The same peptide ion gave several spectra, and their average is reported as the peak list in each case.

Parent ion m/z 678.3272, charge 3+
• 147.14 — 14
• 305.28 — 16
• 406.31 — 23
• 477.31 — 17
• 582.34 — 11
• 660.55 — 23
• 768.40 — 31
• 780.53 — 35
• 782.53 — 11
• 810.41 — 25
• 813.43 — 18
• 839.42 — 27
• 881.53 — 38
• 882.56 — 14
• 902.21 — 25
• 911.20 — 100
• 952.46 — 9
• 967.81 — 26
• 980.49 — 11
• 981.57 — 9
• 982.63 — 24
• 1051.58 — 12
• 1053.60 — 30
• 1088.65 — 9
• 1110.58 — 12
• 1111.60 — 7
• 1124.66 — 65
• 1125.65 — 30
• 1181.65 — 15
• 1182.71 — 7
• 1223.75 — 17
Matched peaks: 911.20 -> y18^2 | 1124.66 -> y12 | 881.53 -> y9 | 780.53 -> y8 | 1125.65 -> y12 M+1 | 1053.60 -> y11 | 967.81 -> y19^2 | 902.21 -> y18-H2O^2 | 810.41 -> b7 | 982.63 -> y10 | 406.31 -> y4 | 477.31 -> y5 | 1223.75 -> y13 | 305.28 -> y3 | 147.14 -> y1 | 882.56 -> y9 M+1 | 1051.58 -> b10 | 980.49 -> b9 | 952.46 -> a9
Best match: VIDDDDHVAATTTTTATASK (0.99)
PTMs: none
Calculated monoisotopic mass: 2031.9597 Da
Bonds covered: 12 of 19
Order not fixed by the main ion series: D3-H7, A18-S19

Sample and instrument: Source organism: Zea mays. The fragmentation method was HCD. Fragments were measured at unit resolution, so match them within 0.5 m/z.